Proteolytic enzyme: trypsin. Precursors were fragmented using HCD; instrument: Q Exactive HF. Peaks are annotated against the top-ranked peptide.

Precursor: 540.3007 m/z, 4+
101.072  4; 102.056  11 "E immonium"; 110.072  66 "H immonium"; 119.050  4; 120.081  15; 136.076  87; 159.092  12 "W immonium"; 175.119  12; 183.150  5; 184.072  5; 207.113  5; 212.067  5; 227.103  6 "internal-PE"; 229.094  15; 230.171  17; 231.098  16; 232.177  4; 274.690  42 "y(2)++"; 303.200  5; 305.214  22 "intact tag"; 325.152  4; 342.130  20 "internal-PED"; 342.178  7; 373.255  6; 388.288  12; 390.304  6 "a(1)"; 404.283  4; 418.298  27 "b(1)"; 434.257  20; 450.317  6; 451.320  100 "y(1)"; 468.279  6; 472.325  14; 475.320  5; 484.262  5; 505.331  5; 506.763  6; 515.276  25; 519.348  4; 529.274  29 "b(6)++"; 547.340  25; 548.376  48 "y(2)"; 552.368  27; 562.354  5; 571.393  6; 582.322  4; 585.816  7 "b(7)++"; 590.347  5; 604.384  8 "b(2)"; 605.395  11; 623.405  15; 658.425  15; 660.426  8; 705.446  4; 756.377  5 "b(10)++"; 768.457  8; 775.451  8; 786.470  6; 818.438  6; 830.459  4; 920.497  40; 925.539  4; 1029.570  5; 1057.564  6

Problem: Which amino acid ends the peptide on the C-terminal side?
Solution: K, that is, lysine.

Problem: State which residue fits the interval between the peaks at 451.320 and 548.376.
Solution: The separation is 97.056, consistent with proline (P) at residue mass 97.053.

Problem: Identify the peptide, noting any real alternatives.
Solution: [TMTpro]-LWSNDHLPEDVPK[TMTpro]
Confidence in the match: 0.99

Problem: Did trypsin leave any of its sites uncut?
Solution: No missed cleavages.

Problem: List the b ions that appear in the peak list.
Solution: b1, b2, b6, b7 and b10.

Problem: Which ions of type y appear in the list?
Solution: y1 and y2.

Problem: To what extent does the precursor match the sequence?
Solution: The calculated value is m/z 540.3002, and the resulting error is +1.0 ppm.